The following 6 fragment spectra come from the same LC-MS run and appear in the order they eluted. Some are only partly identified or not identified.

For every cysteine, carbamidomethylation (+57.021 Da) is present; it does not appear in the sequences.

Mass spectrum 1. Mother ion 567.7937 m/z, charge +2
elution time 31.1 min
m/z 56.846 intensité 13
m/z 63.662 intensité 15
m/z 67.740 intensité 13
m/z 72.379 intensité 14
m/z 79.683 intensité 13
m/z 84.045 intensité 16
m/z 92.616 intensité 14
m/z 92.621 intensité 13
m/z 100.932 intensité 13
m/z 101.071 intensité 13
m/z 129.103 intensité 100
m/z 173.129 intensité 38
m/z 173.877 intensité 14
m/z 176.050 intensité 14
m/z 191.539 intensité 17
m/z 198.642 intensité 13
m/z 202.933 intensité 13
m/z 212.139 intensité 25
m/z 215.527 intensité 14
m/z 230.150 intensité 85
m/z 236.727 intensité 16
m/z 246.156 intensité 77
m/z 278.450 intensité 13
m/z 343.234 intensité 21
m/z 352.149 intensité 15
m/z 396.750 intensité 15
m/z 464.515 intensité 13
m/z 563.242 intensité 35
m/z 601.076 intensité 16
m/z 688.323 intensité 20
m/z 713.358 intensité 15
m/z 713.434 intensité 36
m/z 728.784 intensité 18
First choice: TKLDISDDAR via the M+1 peak
Assignment confidence: 45%
Peak assignments: y2 246.156, y5 563.242, b2 230.150, b3 343.234, b2-H2O 212.139

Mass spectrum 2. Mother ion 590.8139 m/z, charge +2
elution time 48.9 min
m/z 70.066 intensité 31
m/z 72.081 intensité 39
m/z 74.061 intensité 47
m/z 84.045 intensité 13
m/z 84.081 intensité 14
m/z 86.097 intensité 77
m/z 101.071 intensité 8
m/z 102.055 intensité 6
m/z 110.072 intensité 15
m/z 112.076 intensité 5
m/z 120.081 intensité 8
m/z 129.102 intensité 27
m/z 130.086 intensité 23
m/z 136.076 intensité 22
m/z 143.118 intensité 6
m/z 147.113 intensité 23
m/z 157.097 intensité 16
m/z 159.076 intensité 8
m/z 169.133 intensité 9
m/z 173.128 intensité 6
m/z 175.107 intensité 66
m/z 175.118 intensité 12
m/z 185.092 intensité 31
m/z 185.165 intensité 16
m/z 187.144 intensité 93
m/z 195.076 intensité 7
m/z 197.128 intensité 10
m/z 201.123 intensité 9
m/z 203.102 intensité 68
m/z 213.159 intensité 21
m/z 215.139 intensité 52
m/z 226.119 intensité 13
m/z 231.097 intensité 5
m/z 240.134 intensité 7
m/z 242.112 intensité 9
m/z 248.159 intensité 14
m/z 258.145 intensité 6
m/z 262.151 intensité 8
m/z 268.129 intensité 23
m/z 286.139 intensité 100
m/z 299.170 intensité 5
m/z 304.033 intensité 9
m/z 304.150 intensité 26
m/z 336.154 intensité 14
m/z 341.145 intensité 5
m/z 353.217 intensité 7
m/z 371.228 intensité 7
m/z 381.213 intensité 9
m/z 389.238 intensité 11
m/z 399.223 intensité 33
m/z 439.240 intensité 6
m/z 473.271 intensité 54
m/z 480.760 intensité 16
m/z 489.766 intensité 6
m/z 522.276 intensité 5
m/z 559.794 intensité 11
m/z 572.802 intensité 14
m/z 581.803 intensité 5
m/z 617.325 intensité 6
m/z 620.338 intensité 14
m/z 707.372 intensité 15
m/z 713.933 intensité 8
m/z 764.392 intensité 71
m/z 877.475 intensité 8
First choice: TTTIGSFPQTK
Assignment confidence: 99%
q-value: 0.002
Taxon: Cryptococcus neoformans
Specificity: one end was not made by the enzyme
Peak assignments: y1 147.113, y2 248.159, y4 473.271, y5 620.338, y6 707.372, y7 764.392, y8 877.475, y8^2 439.240, y9^2 489.766, b2 203.102, b3 304.150, y1-H2O 129.102, y1-NH3 130.086, y9-H2O^2 480.760, b2-H2O 185.092, b3-H2O 286.139, b4-H2O 399.223, a1 74.061, a2 175.107, parent-H2O^2 581.803, internal TI-CO 187.144, internal TI-H2O 197.128, internal TI 215.139, internal PQ 226.119, internal IGS-H2O 240.134, internal IGS 258.145, immonium P 70.066, immonium Q-NH3 84.045, immonium K-NH3 84.081, immonium L/I 86.097, immonium Q 101.071, immonium F 120.081

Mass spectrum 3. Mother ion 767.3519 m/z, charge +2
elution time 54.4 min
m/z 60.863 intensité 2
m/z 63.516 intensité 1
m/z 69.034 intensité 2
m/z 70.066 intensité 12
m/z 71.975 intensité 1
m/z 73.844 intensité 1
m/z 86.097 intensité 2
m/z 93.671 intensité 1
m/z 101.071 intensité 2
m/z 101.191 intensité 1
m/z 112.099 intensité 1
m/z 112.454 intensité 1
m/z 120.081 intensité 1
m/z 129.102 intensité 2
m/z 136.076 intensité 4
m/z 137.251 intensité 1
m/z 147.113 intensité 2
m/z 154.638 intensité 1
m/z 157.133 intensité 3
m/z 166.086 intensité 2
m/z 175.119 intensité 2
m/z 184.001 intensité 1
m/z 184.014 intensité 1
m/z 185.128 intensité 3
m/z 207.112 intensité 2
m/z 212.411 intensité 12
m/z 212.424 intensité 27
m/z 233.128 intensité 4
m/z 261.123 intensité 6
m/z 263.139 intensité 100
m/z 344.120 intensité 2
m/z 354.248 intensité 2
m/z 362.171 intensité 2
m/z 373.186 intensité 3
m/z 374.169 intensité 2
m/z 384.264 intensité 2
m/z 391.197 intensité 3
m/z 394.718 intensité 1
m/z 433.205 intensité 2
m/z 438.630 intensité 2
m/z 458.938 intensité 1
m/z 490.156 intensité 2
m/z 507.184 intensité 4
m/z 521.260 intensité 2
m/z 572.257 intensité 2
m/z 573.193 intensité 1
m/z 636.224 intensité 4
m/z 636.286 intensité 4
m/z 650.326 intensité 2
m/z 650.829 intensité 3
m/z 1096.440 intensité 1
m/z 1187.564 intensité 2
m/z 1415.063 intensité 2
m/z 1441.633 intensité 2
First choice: YPTAGSSAHAEAQPF
Assignment confidence: 80%
Peak assignments: y1 166.086, y2 263.139, y3 391.197, b2 261.123, b3 362.171, b4 433.205, b12^2 572.257, b13^2 636.286, y3-H2O 373.186, y3-NH3 374.169, a2 233.128, immonium P 70.066, immonium Q 101.071, immonium F 120.081, immonium Y 136.076

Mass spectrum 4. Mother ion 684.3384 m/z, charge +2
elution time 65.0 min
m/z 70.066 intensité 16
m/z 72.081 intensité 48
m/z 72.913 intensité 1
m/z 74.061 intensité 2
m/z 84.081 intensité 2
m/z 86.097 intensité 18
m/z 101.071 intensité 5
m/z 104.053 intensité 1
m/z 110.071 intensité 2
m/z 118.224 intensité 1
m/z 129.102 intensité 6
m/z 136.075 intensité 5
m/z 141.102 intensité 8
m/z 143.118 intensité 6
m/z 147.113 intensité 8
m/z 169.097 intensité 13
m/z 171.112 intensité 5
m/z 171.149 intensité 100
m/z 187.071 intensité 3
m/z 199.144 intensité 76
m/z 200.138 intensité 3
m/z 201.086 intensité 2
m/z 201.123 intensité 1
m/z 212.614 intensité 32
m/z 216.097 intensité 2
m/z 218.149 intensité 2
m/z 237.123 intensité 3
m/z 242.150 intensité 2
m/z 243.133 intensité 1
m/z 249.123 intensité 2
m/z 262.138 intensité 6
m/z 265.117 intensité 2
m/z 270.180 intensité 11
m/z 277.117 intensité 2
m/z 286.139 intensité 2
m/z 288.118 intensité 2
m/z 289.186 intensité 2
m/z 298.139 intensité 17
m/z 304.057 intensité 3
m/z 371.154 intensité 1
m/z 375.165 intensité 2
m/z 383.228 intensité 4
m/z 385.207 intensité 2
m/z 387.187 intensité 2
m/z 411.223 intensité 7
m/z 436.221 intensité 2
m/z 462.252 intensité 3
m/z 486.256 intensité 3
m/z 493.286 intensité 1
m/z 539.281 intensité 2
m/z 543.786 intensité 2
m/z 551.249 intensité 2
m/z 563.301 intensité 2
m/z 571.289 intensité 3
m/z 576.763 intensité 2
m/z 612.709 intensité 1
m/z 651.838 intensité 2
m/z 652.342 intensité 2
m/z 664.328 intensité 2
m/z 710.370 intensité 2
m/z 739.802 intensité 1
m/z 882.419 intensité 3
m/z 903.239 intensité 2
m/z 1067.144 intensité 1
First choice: VVADTGDFTSIDK
Assignment confidence: 99%
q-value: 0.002
Taxon: Cryptococcus neoformans
Specificity: one end was not made by the enzyme
Peak assignments: y1 147.113, y2 262.138, y4 462.252, y5 563.301, y6 710.370, y8 882.419, b2 199.144, b3 270.180, b4 385.207, b5 486.256, y1-H2O 129.102, a2 171.149, internal VA-CO 143.118, internal VA 171.112, internal AD 187.071, internal SI 201.123, internal FT 249.123, internal VAD 286.139, internal ADT 288.118, internal VADT 387.187, immonium V 72.081, immonium T 74.061, immonium K-NH3 84.081, immonium L/I 86.097

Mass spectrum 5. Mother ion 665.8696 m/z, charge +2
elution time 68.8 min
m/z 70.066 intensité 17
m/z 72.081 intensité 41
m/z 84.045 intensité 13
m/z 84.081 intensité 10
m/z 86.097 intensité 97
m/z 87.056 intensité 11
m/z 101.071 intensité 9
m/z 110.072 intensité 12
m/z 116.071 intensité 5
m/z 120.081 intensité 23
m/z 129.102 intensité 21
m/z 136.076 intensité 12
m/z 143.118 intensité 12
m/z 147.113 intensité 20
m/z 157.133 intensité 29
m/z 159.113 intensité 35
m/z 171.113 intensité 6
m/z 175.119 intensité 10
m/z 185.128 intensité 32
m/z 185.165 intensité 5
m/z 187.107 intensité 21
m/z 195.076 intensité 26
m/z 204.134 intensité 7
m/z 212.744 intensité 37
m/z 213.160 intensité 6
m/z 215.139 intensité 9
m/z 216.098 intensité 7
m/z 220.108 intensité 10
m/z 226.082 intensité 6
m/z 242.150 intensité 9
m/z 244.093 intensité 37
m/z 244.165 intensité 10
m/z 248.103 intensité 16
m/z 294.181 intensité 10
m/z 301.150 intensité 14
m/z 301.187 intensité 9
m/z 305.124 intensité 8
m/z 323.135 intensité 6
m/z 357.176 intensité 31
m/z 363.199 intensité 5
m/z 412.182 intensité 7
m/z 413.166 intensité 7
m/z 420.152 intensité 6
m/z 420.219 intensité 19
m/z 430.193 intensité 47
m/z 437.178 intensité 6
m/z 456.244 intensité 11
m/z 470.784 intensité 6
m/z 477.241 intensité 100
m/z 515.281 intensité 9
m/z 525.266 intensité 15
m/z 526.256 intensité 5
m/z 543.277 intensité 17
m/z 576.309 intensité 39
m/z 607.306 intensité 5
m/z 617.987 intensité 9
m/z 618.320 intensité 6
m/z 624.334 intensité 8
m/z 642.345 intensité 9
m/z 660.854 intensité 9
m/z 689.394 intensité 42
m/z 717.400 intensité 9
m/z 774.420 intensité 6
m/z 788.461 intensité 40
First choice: SVNEIVLVGGSTR
Assignment confidence: 99%
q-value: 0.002
Specificity: one end was not made by the enzyme
Peak assignments: y1 175.119, y3 363.199, y4 420.219, y5 477.241, y6 576.309, y7 689.394, y8 788.461, b2 187.107, b3 301.150, b4 430.193, b5 543.277, b6 642.345, b4-H2O 412.182, b4-NH3 413.166, b5-H2O 525.266, b6-H2O 624.334, a2 159.113, a5 515.281, internal IV-CO 185.165, internal IV 213.160, internal NE-CO 216.098, internal NE-H2O 226.082, internal NE 244.093, internal NEI 357.176, internal VNEI 456.244, immonium V 72.081, immonium E-H2O 84.045, immonium L/I 86.097, immonium N 87.056

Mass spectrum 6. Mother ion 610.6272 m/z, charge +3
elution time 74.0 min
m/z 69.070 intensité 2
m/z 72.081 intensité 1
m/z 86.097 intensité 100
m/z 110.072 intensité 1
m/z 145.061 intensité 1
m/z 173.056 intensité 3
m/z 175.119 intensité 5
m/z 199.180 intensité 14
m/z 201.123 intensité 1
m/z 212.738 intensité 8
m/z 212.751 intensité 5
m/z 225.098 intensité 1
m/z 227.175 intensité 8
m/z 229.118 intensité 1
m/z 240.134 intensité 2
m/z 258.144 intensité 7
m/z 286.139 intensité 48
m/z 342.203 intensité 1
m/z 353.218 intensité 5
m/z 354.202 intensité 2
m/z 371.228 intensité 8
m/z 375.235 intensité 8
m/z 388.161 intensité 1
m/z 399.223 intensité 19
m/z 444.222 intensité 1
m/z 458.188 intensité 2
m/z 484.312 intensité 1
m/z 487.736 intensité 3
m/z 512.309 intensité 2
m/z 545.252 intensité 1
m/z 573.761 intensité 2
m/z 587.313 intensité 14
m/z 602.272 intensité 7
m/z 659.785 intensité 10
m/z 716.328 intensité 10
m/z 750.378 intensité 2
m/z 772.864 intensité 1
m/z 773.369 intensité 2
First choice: GDIIIDGGN[Deamidated]SHYPDSIR
Assignment confidence: 99%
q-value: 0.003
Taxon: Cryptococcus neoformans
Peak assignments: y1 175.119, y3 375.235, y5 587.313, y6 750.378, y7^2 444.222, y8^2 487.736, y9^2 545.252, y10^2 573.761, y11^2 602.272, y12^2 659.785, y13^2 716.328, y14^2 772.864, b2 173.056, b3 286.139, b4 399.223, b5 512.309, a2 145.061, a3 258.144, a4 371.228, a5 484.312, internal II-CO 199.180, internal SI 201.123, internal SH 225.098, internal II 227.175, internal DI 229.118, internal DII 342.203, internal SHY 388.161, immonium L/I 86.097, immonium H 110.072, y14^2 iso1 773.369

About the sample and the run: The sample under study is from Cryptococcus neoformans VNI. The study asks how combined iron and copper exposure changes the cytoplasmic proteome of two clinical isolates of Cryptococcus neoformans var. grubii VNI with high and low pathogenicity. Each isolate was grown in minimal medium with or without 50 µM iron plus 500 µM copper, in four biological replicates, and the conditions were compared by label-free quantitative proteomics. Sample conditions: strain: clinical isolate 2807 (VNI); material: cytoplasmic protein extract of yeast cells; medium: minimal medium. The protease here was trypsin. The instrument in this experiment was Q Exactive HF.